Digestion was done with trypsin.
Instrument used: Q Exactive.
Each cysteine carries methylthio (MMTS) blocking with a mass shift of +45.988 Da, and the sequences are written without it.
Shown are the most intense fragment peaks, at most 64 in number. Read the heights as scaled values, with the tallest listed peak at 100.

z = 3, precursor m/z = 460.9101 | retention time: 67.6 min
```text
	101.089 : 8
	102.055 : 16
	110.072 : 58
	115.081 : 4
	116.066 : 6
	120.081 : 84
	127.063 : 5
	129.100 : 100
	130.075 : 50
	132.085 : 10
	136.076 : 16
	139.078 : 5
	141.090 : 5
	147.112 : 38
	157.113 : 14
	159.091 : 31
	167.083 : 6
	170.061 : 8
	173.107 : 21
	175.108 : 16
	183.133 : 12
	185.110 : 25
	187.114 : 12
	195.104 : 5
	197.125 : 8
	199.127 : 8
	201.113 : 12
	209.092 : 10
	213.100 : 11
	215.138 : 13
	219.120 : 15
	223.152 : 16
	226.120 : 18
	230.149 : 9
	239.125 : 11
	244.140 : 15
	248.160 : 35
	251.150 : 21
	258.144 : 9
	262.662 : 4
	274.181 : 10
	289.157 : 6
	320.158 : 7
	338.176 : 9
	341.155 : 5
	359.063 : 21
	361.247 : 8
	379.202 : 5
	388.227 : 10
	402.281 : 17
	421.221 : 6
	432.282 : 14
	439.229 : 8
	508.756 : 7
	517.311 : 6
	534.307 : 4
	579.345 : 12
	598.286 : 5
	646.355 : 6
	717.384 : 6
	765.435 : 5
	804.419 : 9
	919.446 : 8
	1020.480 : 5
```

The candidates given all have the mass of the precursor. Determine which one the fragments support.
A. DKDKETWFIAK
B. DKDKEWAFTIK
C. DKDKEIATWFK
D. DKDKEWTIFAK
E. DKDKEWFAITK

E, i.e. DKDKEWFAITK. Matched fragment ions of the b and y series: 2 for A, 5 for B, 2 for C, 4 for D and 7 for E.

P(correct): 99%
Ions assigned: 102.055 (E immonium), 120.081 (F immonium), 147.112 (y1), 159.091 (W immonium), 226.120 (b2-H2O), 230.149 (y2-H2O), 248.160 (y2), 361.247 (y3), 432.282 (y4), 439.229 (y7-NH3++), 579.345 (y5), 598.286 (b5-H2O), 765.435 (y6), 1020.480 (b8)